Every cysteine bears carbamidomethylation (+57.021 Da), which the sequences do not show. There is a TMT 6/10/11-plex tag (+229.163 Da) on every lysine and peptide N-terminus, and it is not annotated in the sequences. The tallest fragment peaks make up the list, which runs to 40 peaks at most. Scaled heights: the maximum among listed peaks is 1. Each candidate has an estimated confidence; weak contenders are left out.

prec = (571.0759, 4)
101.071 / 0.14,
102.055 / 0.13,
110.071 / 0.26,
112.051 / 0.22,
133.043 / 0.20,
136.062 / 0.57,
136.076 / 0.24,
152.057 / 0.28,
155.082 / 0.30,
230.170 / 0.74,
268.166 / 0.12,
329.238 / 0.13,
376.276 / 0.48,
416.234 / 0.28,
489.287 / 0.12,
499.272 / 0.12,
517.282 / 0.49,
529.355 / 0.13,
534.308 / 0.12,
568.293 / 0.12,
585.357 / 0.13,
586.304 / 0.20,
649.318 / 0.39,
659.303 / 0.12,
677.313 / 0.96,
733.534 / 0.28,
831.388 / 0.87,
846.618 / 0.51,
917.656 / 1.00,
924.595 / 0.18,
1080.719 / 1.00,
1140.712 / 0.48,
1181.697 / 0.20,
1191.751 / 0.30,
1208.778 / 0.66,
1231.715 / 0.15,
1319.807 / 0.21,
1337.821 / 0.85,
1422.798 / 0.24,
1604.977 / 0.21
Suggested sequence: GETCPGLEQYAIKK
Reliability: confident, 99%
Next best: nothing close
Calculated mass: 2280.2756 Da | Error: -0.5 ppm | Matched intensity: 76% | Bonds covered: 11 of 13 | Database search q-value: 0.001 | Protein: T-complex protein 1 subunit theta (CCT8, P50990)
Fragment ions:
101.071 / 0.14 imm Q,
102.055 / 0.13 imm E,
110.071 / 0.26 ?,
112.051 / 0.22 ?,
133.043 / 0.20 imm C(cam),
136.062 / 0.57 ?,
136.076 / 0.24 imm Y,
152.057 / 0.28 ?,
155.082 / 0.30 int(PG),
230.170 / 0.74 intact tag,
268.166 / 0.12 int(PGL),
329.238 / 0.13 ?,
376.276 / 0.48 y1+,
416.234 / 0.28 b2+,
489.287 / 0.12 a3+,
499.272 / 0.12 b3-H2O+,
517.282 / 0.49 b3+,
529.355 / 0.13 ?,
534.308 / 0.12 ?,
568.293 / 0.12 ?,
585.357 / 0.13 ?,
586.304 / 0.20 ?,
649.318 / 0.39 a4+,
659.303 / 0.12 b4-H2O+,
677.313 / 0.96 b4+,
733.534 / 0.28 y2+,
831.388 / 0.87 b6+,
846.618 / 0.51 y3+,
917.656 / 1.00 y4+,
924.595 / 0.18 ?,
1080.719 / 1.00 y5+,
1140.712 / 0.48 ?,
1181.697 / 0.20 ?,
1191.751 / 0.30 y6-NH3+,
1208.778 / 0.66 y6+,
1231.715 / 0.15 ?,
1319.807 / 0.21 y7-H2O+,
1337.821 / 0.85 y7+,
1422.798 / 0.24 ?,
1604.977 / 0.21 y10+

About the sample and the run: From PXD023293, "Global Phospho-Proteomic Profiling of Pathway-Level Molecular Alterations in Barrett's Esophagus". Taxonomy: Homo sapiens. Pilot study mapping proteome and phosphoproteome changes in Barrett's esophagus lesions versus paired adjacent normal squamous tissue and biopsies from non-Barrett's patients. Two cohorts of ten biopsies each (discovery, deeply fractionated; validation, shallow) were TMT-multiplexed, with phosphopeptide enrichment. Biopsies lysed in 8 M urea, homogenized, reduced/alkylated, trypsin digested, TMT-11plex labelled and pooled; offline reverse-phase fractionation (discovery cohort); TiO2 phosphopeptide enrichment; Easy nLC 1200 nanoflow LC on Q Exactive HF-X, HCD; MaxQuant search. Sample details: material: esophageal biopsy; multiplexed: Barrett's esophagus, paired adjacent normal and non-Barrett's control biopsies. Digestion was done with trypsin. Instrument | Q Exactive HF-X. Fragment m/z values are singly charged equivalents where a charge could be assigned, and as recorded otherwise.